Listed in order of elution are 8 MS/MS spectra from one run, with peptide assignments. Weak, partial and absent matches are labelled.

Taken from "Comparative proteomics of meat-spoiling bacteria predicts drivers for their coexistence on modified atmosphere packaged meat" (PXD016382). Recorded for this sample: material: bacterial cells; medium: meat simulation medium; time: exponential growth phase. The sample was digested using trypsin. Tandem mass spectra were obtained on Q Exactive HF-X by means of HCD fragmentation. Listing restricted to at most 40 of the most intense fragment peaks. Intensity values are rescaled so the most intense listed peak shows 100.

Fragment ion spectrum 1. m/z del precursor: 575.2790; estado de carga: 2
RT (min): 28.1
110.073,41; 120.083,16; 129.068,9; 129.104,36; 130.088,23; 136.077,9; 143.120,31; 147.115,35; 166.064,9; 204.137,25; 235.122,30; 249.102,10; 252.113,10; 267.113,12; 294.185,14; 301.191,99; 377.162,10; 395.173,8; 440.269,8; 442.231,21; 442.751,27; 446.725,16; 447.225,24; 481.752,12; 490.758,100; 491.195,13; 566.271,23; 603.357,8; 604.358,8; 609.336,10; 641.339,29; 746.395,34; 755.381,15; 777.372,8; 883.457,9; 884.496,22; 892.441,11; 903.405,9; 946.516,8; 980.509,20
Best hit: EQHNPSYFK, probability 0.99
Monoisotopic mass: 1148.5251 Da; Precursor mass error: +16.0 ppm
Labelled peaks: y1+ 147.115, y2+ 294.185, y5+ 641.339, y6+ 755.381, y7+ 892.441, y7++ 446.725, b3+ 395.173, y1-H2O+ 129.104, y1-NH3+ 130.088, b3-H2O+ 377.162, precursor-H2O++ 566.271, H immonium 110.073, F immonium 120.083, Y immonium 136.077
Probable second peptide in the scan: GIPHHYLEGK, 2+, precursor 575.81. Ions: y2+ 204.137, y5+ 609.336, y6+ 746.395, y7+ 883.457, y8+ 980.509

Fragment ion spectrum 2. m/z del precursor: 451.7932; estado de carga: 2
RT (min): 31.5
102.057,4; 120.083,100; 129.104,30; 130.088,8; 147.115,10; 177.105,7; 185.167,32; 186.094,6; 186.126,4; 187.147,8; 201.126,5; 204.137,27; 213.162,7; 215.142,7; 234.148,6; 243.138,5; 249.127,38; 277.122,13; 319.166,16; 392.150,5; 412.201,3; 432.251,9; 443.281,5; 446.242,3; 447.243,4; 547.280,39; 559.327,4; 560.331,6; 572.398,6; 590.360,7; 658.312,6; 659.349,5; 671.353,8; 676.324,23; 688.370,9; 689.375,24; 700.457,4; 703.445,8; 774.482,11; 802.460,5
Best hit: KAISLGVSK, probability 0.90
Monoisotopic mass: 901.5597 Da; Precursor mass error: +13.5 ppm
Labelled peaks: y1+ 147.115, y2+ 234.148, y6+ 590.360, y7+ 703.445, y8+ 774.482, y1-H2O+ 129.104, y1-NH3+ 130.088, precursor-NH3++ 443.281

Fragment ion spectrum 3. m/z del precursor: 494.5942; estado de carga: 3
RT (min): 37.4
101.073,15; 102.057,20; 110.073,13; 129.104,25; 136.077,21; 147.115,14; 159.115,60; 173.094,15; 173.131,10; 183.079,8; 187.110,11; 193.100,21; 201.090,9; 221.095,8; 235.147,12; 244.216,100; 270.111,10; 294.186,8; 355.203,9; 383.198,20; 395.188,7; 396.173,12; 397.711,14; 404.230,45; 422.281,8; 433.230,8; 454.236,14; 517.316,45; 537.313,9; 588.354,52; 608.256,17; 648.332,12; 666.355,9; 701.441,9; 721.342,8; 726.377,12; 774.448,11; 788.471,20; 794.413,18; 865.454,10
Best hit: SVGYDSVDIEAAKK, probability 0.60
Labelled peaks: y1+ 147.115, y7+ 774.448, y12++ 648.332, b2+ 187.110, a2+ 159.115, Y immonium 136.077

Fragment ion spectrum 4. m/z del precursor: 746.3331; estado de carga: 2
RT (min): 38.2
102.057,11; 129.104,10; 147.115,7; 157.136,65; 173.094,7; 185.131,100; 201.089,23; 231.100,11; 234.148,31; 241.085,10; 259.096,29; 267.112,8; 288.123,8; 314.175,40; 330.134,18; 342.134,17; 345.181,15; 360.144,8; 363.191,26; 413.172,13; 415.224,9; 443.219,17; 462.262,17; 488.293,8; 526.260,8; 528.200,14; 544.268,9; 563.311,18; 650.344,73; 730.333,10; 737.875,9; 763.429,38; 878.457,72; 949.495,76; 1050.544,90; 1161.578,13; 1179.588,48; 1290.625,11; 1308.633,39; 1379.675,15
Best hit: (pyro)-QTDPTDASGQFADR, probability 0.60
Labelled peaks: none

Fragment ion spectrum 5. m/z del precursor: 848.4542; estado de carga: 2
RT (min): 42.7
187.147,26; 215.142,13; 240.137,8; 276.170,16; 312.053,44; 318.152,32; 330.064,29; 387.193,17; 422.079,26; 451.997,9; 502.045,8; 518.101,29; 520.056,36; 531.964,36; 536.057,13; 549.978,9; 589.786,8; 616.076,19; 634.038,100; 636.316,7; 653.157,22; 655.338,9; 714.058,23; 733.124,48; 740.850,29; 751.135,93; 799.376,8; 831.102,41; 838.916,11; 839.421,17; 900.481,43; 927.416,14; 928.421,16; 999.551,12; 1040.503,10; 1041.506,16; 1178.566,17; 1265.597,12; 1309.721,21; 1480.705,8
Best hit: EKEPNVVPVAAGSGWR, probability 0.60
Labelled peaks: y9+ 900.481, y10+ 999.551, y13+ 1309.721, b3+ 387.193, b2-H2O+ 240.137

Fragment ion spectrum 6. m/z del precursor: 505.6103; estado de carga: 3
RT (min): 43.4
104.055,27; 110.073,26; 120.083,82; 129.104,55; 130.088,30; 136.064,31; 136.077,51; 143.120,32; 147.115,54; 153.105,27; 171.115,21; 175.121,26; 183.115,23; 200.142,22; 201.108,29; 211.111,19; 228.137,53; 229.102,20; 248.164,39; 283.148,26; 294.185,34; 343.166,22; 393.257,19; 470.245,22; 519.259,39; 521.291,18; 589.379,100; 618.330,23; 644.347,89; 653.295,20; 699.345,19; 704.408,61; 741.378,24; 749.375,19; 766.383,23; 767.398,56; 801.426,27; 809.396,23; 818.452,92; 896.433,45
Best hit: GGIGLNHVAFATETK, probability 0.90
Monoisotopic mass: 1513.7889 Da; Precursor mass error: +13.3 ppm
Labelled peaks: y1+ 147.115, y2+ 248.164, y7+ 767.398, y12++ 644.347, b3+ 228.137, y1-H2O+ 129.104, y1-NH3+ 130.088, a3+ 200.142, H immonium 110.073, F immonium 120.083
Probable second peptide in the scan: SEHADILMVDTAGR, 3+, precursor 505.59. Ions: y1+ 175.121, y5+ 519.259, y6+ 618.330, b6+ 653.295, y7+ 749.375, b7+ 766.383

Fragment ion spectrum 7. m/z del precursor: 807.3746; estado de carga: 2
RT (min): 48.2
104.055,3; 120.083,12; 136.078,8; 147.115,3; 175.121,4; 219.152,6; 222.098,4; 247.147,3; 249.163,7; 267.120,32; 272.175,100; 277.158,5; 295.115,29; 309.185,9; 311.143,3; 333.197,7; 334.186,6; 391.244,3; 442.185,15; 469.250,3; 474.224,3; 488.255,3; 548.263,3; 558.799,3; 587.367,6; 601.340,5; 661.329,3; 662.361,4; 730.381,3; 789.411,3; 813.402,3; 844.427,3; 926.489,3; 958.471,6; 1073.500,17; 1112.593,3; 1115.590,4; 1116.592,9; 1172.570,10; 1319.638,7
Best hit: MYFVDNNEITDPR, probability 0.99
Monoisotopic mass: 1612.7192 Da; Precursor mass error: +9.6 ppm; Source protein: lipoate--protein ligase (CKN69_08190, A0A2R7ZZB9); Taxon: Carnobacterium divergens
Labelled peaks: y1+ 175.121, y2+ 272.175, y4+ 488.255, y5+ 601.340, y6+ 730.381, y7+ 844.427, y8+ 958.471, y9+ 1073.500, y10+ 1172.570, y11+ 1319.638, b2+ 295.115, b3+ 442.185, a2+ 267.120, FV-CO internal 219.152, FV internal 247.147, YF internal 311.143, M immonium 104.055, F immonium 120.083, Y immonium 136.078

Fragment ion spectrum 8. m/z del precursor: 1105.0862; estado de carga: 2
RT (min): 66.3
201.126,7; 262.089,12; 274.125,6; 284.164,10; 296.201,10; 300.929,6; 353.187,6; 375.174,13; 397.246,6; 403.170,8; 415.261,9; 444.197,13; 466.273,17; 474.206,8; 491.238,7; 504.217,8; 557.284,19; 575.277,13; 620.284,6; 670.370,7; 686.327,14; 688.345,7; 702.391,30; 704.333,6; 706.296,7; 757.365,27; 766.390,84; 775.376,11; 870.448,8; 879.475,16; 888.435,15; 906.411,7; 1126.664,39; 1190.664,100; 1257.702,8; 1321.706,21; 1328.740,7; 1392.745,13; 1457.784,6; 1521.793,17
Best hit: ISITC(cam)IEAMPTLLPM(ox)FVEK, probability 0.99
Monoisotopic mass: 2208.1244 Da; Precursor mass error: +15.1 ppm
Labelled peaks: y6+ 766.390, y7+ 879.475, y10+ 1190.664, y11+ 1321.706, y12+ 1392.745, y13+ 1521.793, b2+ 201.126, b4+ 415.261, y6-CH4SO+ 702.391, y10-CH4SO+ 1126.664, y11-CH4SO+ 1257.702, y12-CH4SO+ 1328.740, y13-CH4SO+ 1457.784, b3-H2O+ 296.201, b4-H2O+ 397.246, b5-H2O+ 557.284, b6-H2O+ 670.370, b8-H2O+ 870.448, TC(cam) internal 262.089, C(cam)I internal 274.125, ITC(cam) internal 375.174, C(cam)IE internal 403.170, C(cam)IEA internal 474.206, PM(ox)FV internal 491.238, TC(cam)IE internal 504.217, PM(ox)FVE internal 620.284